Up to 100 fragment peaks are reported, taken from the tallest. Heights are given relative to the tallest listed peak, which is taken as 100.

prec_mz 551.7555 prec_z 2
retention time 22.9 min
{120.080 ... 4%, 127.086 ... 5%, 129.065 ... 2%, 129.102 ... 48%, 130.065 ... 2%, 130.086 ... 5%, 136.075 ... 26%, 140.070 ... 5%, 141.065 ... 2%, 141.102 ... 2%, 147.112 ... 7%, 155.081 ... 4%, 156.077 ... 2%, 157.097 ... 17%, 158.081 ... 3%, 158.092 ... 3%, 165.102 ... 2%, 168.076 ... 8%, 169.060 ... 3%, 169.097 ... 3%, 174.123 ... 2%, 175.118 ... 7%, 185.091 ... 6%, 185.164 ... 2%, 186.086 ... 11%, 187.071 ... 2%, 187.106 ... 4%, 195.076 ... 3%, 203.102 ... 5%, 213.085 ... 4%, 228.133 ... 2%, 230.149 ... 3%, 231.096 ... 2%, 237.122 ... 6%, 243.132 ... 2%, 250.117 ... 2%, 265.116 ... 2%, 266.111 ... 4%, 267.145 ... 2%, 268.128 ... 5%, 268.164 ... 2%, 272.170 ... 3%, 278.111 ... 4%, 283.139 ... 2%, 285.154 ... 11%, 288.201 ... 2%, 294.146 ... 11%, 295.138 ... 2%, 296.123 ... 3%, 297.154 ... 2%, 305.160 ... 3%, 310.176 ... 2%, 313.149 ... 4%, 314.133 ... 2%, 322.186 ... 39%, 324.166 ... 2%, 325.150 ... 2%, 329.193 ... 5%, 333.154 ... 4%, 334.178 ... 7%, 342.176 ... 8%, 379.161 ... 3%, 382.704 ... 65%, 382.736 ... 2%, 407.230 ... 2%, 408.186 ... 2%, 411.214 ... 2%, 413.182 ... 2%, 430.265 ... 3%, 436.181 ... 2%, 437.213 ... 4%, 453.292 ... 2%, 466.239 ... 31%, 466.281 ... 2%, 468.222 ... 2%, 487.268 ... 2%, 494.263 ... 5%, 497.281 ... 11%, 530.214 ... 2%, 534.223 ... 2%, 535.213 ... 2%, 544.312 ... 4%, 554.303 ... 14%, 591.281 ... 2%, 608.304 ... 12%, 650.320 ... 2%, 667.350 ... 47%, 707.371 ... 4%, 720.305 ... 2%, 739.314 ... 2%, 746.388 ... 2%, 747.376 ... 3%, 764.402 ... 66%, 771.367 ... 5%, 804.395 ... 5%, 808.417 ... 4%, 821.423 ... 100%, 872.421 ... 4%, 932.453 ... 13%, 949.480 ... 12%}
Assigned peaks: y1 147.112, y2 294.146, y3 407.230, y4 494.263, y5 608.304, y6 771.367, y7 872.421, b2 231.096, y1-H2O 129.102, y1-NH3 130.086, y2-CH4SO 230.149, y4-CH4SO 430.265, y5-NH3 591.281, y6-CH4SO 707.371, y7-CH4SO 808.417, b2-H2O 213.085, b3-H2O 314.133, a2 203.102, Y immonium 136.075
Likeliest peptide: ETTYNSIM[Oxidation]K [high]
Mods: oxidation on M8
Chemical formula: C46H75N11O18S
Calculated mass: 1101.5012 Da
Intensity explained: 19%
Measured neutral mass: 1101.496 Da
Specificity: one end was not made by the enzyme

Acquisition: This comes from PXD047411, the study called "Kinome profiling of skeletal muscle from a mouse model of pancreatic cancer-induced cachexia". Derived from Mus musculus. Sample conditions: strain: C57BL/6J; material: quadriceps muscle; extract: multiplexed kinase inhibitor bead enrichment. Enzyme used for proteolysis: trypsin. The peptide ions were fragmented by HCD; the mass spectrometer was Q Exactive HF.